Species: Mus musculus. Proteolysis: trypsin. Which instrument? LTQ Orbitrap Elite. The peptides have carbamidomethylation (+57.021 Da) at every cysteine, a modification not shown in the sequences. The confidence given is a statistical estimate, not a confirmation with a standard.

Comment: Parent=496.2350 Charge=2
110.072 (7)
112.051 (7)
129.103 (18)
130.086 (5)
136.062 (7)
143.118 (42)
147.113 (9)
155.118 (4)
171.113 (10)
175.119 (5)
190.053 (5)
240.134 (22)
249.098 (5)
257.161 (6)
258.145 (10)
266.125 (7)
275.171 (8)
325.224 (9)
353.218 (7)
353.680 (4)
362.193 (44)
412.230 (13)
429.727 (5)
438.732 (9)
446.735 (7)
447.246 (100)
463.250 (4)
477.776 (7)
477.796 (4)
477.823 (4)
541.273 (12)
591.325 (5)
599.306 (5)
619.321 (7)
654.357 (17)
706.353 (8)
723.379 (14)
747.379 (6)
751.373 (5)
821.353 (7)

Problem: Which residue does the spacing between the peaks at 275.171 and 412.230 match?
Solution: The two peaks differ by 137.059; this matches histidine (H), residue mass 137.059.

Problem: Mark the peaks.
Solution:
110.07 imm(H)
129.10 y1-H2O
130.09 y1-NH3
143.12 a2
147.11 y1
171.11 b2
240.13 b3-H3PO4
257.16 y2-H2O
258.15 y2-NH3
266.13 internal HQ
275.17 y2
353.22 b4-H3PO4
362.19 y6-H3PO4²⁺
412.23 y3
447.25 p-H3PO4²⁺
541.27 y4
619.32 b6-H3PO4
654.36 y5
723.38 y6-H3PO4
747.38 b7-H3PO4
821.35 y6

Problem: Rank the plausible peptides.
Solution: GLS(+79.97)LEHQK, probability 99%

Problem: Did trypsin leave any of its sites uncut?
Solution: It has none.